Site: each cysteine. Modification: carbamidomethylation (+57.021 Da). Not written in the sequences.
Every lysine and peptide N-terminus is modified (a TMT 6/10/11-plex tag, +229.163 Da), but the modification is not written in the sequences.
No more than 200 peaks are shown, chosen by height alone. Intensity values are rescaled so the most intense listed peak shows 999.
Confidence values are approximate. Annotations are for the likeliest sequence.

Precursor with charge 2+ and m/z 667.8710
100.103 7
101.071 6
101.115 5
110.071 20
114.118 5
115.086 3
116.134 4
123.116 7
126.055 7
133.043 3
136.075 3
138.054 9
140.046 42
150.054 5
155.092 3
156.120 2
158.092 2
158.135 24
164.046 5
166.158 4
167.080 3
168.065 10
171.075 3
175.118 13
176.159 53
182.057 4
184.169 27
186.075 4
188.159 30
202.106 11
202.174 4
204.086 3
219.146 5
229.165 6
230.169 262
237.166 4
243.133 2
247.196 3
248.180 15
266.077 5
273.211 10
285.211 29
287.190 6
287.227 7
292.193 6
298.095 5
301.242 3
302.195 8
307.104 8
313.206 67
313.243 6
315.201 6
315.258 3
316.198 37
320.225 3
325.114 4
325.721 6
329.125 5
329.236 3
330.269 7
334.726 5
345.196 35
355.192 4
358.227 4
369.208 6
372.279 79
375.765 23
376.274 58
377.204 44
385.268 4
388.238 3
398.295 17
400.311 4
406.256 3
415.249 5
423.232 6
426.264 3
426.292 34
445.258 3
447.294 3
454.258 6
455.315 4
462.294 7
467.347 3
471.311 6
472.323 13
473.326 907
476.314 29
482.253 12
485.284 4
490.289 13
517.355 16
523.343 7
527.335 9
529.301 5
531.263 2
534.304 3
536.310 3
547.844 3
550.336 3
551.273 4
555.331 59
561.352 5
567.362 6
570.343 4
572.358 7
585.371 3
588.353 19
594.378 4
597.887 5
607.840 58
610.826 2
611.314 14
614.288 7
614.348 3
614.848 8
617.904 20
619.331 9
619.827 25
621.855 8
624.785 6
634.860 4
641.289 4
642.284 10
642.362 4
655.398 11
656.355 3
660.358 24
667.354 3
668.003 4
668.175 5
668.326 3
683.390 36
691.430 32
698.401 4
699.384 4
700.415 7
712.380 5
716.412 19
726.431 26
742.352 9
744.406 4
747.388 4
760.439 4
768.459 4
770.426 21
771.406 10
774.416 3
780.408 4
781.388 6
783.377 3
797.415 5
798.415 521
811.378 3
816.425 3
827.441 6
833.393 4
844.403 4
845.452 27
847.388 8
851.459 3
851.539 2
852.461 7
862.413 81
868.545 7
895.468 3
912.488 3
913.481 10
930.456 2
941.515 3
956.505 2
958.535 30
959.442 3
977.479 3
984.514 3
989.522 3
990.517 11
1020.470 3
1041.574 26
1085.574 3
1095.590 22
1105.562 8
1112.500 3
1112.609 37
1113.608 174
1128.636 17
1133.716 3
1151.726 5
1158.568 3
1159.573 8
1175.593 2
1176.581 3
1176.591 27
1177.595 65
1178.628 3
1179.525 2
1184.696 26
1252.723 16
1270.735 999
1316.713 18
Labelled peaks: 101.07 = Q immonium, 230.17 = whole tag, 376.27 = y(1), 377.20 = b(1), 423.23 = y(5)++, 426.29 = b(2)-CH4SO, 455.32 = y(2)-H2O, 462.29 = a(2), 473.33 = y(2), 490.29 = b(2), 555.33 = b(3)-CH4SO, 570.34 = y(3)-H2O, 588.35 = y(3), 619.33 = b(3), 683.39 = b(4)-CH4SO, 698.40 = y(4)-H2O, 699.38 = y(4)-NH3, 716.41 = y(4), 747.39 = b(4), 798.42 = b(5)-CH4SO, 827.44 = y(5)-H2O, 844.40 = b(5)-H2O, 845.45 = y(5), 862.41 = b(5), 895.47 = b(6)-CH4SO, 941.52 = y(6)-NH3, 958.54 = y(6)
Leading candidate: M[Oxidation]IEQDPK [99%]
Mods: oxidation on M1; Formula: C52[13C]8H101N11[15N]2O18S; Theoretical neutral mass: 1333.7317 Da; Precursor error: -3.2 ppm; Explained intensity: 43%; Backbone bonds with an ion: 6 of 6; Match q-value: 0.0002; Species: Nematostella vectensis; Order taken from the database: none

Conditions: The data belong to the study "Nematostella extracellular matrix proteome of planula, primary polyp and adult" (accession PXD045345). Sample organism: Nematostella vectensis. Experimental condition: material: decellularized mesoglea (extracellular matrix). Protease: trypsin. Which instrument? Q Exactive.